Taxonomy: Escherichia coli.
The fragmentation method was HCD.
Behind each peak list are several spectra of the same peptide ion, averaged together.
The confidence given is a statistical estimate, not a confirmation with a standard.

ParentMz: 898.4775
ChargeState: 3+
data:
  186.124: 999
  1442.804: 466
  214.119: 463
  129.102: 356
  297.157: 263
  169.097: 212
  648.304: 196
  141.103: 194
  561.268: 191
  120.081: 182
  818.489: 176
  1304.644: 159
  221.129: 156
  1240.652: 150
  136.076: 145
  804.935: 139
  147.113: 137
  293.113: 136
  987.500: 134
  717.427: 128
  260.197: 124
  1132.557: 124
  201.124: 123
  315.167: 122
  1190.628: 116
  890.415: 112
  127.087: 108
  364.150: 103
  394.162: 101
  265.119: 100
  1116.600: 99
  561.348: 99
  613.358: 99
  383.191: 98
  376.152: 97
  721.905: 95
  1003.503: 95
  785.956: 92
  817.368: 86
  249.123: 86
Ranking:
#1 NVTFDSSSATLKPAGANTLTGVAMVLK 90%
Modifications: none
Formula: C117H197N31O39S
Intensity explained: 68%
Protein match: Probable lipoprotein YiaD (yiaD, P37665)
Organism: Escherichia coli
Fragment ions:
- y1+, 147.11
- y2+, 260.20
- y5+, 561.35
- y7+, 717.43
- y8+, 818.49
- y15+, 1442.80
- y15++, 721.91
- y16++, 785.96
- y23++, 1116.60
- y25++, 1240.65
- b2+, 214.12
- b3+, 315.17
- y1-H2O+, 129.10
- b3-H2O+, 297.16
- a2+, 186.12
- int PA-CO, 141.10
- int PA, 169.10
- int VT, 201.12
- int TF-CO, 221.13
- int TF, 249.12
- int TFD, 364.15
- imm F, 120.08